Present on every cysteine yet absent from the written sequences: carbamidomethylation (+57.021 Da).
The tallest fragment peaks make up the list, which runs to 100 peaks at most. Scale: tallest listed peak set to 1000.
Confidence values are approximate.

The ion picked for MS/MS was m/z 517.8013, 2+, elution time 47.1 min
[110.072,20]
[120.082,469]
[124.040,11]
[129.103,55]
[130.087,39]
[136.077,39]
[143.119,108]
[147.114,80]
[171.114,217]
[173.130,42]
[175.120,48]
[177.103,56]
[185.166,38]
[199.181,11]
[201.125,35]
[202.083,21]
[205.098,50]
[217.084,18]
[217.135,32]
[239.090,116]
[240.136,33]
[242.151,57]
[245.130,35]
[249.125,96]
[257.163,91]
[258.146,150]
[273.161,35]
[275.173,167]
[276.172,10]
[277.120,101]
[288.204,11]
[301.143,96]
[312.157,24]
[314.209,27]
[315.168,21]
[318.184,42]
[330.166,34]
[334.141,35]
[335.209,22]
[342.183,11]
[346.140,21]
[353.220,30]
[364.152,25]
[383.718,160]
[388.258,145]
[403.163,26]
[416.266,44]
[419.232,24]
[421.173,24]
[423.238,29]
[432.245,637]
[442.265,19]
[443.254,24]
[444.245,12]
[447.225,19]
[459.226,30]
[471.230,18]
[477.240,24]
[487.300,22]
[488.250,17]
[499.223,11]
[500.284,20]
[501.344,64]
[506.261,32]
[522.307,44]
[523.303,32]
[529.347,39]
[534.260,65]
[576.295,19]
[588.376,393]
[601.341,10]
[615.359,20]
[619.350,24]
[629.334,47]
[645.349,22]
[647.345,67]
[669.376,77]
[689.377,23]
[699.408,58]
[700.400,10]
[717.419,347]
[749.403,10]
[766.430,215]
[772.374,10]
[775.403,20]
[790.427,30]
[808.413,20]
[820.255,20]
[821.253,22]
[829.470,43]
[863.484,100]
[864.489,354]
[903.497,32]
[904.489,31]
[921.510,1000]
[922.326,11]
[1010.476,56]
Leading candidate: IGFQ(deam)SLIQK
Probability correct: 0.99
Next best: n/a
Elemental formula: C48H79N11O14
Monoisotopic mass: 1033.5808 Da
Precursor mass error: +7.0 ppm
Intensity explained: 66%
Bonds covered: 8 of 8
Source protein: Myotubularin-related protein 12 (MTMR12, Q9C0I1)
Position in protein: 417-425
Protein's organism: Homo sapiens
Order taken from the database: none
Identified fragments: 921.510 y8; 120.082 Imm-F; 588.376 y5; 864.489 y7; 717.419 y6; 171.114 b2; 275.173 y2; 258.146 y2-NH3; 388.258 y3; 143.119 a2; 277.120 internal-FQ(deam); 249.125 internal-FQ(deam)-CO; 257.163 y2-H2O; 147.114 y1; 647.345 b6; 534.260 b5; 501.344 y4; 699.408 y6-H2O; 242.151 internal-IQ; 177.103 internal-GF-CO; 129.103 y1-H2O; 205.098 internal-GF; 629.334 b6-H2O; 173.130 internal-SL-CO; 318.184 b3; 130.087 y1-NH3; 201.125 internal-SL; 334.141 internal-GFQ(deam); 330.166 internal-Q(deam)SL; 903.497 y8-H2O; 506.261 a5; 904.489 y8-NH3; 314.209 internal-SLI; 364.152 internal-FQ(deam)S; 477.240 internal-FQ(deam)SL; 419.232 a4; 443.254 internal-Q(deam)SLI; 619.350 a6; 421.173 internal-GFQ(deam)S; 312.157 internal-Q(deam)SL-H2O; 346.140 internal-FQ(deam)S-H2O; 447.225 b4; 442.265 internal-SLIQ; 217.084 internal-Q(deam)S

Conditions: The sample under study is from Homo sapiens. The peptides come from proteins digested with trypsin. Fragmented by HCD.